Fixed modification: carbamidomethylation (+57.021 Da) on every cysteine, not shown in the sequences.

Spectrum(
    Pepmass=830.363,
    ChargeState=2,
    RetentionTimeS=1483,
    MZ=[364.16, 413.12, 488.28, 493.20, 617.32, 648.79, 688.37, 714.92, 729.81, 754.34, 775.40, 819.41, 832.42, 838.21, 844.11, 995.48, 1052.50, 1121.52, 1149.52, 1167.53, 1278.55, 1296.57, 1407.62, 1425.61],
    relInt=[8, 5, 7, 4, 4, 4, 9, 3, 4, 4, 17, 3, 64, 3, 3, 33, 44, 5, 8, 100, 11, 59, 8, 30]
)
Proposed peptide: YAEEN(+0.98)GYGSAEEAIR
Posterior probability: 0.99
PTMs: deamidation on N5; Stretches of unproven order: Y1-A2, E12-R15
What each peak is:
488.28 → y4
493.20 → b4
617.32 → y5
648.79 → y12++
688.37 → y6
775.40 → y7
832.42 → y8
995.48 → y9
1052.50 → y10
1149.52 → y11-H2O
1167.53 → y11
1278.55 → y12-H2O
1296.57 → y12
1407.62 → y13-H2O
1425.61 → y13

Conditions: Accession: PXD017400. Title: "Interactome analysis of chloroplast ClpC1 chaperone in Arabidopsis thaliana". This one is from Arabidopsis thaliana. The digesting enzyme was trypsin. Instrument for these spectra: Q Exactive.